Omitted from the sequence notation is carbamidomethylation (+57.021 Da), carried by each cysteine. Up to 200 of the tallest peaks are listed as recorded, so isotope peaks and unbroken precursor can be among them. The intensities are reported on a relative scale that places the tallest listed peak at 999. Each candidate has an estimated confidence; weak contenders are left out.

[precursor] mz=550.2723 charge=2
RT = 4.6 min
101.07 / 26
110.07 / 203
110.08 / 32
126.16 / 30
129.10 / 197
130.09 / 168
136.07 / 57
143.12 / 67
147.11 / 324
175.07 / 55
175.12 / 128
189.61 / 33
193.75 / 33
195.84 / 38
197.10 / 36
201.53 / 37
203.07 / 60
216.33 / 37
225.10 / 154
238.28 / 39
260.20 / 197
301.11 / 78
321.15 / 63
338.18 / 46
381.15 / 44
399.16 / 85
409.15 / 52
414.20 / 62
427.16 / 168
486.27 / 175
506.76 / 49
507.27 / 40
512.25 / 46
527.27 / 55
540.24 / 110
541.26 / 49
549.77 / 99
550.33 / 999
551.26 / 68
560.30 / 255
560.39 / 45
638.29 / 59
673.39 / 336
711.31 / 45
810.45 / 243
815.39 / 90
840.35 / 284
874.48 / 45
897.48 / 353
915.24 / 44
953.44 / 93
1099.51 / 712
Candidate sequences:
- SDSHLGNELK - 0.99
Mods: none
Precursor error: -0.5 ppm
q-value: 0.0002
Order taken from the database: S1-D2, G6-N7
Peak identities: y(1) 147.11, y(2) 260.20, y(5) 560.30, y(6) 673.39, y(7) 810.45, y(8) 897.48, b(2) 203.07, b(4) 427.16, b(5) 540.24, b(7) 711.31, b(8) 840.35, b(9) 953.44, y(1)-H2O 129.10, y(1)-NH3 130.09, b(4)-H2O 409.15, a(2) 175.07, a(4) 399.16, a(5) 512.25, internal SH-CO 197.10, internal SH 225.10, internal GNE 301.11, internal SHL 338.18, internal LGNE 414.20, imm. H 110.07

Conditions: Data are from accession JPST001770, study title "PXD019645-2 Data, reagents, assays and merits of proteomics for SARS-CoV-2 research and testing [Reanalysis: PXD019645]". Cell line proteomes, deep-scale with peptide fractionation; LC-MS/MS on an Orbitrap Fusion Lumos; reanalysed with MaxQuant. The proteins underwent trypsin digestion. Data acquired on Orbitrap Fusion Lumos.